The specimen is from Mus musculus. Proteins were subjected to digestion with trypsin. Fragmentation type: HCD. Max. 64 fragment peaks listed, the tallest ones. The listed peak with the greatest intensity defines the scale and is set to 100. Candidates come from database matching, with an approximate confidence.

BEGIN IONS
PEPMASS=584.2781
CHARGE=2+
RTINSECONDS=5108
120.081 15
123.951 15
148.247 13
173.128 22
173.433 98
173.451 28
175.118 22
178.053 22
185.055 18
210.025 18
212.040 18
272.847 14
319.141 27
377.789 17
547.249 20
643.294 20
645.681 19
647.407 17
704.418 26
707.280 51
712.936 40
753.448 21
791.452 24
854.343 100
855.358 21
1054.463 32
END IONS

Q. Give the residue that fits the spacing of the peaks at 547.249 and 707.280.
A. The match is cysteine (C) with carbamidomethylation: gap 160.031, residue mass 160.031.

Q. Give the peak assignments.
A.
F immonium: 120.081
a2+: 173.128
y1+: 175.118
y4+: 547.249
y5+: 707.280
y6+: 854.343
y8+: 1054.463

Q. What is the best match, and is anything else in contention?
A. {"LSIFC(+57.02)EQDR": 0.99}